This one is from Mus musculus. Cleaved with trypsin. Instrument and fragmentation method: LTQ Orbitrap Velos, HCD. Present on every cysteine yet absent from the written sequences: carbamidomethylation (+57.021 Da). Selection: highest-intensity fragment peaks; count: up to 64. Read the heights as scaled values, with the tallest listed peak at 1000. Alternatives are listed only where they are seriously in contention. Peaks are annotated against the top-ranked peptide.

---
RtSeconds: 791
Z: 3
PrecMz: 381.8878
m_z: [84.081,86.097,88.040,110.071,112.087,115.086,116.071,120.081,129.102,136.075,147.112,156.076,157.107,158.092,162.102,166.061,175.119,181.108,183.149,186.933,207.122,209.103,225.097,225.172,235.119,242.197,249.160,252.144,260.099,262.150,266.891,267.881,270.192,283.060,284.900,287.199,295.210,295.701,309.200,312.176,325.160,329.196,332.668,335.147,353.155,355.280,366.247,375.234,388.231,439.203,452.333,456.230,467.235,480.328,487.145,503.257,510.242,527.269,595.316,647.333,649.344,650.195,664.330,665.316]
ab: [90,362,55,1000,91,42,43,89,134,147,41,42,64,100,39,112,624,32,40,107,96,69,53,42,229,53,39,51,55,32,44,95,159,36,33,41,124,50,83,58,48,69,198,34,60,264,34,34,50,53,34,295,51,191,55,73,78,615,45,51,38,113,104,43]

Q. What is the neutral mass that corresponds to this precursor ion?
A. M = (m/z − 1.00728) × 3 = 1142.642 Da.

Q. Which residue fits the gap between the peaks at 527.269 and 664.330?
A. The difference is 137.061, which corresponds to histidine (H), residue mass 137.059.

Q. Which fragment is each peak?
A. 86.097 imm L/I | 110.071 imm H | 112.087 imm R-NH3 | 157.107 y1-H2O | 158.092 y1-NH3 | 175.119 y1 | 181.108 HA-CO internal | 207.122 PH-CO internal | 209.103 HA internal | 225.097 SH internal | 235.119 PH internal | 242.197 a2 | 270.192 b2 | 309.200 b5^2+ | 312.176 y2 | 332.668 y6^2+ | 353.155 HAGS internal | 355.280 a3 | 366.247 b3-NH3 | 439.203 y4-NH3 | 452.333 a4 | 456.230 y4 | 480.328 b4 | 510.242 y5-NH3 | 527.269 y5 | 664.330 y6

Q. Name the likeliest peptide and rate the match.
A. RLIPHAGSHR - secure

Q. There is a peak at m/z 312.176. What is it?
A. m/z 312.176 is identified as y2, representing the last 2 residues (HR), charge 1+.

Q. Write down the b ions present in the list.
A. b2, b4 and b5.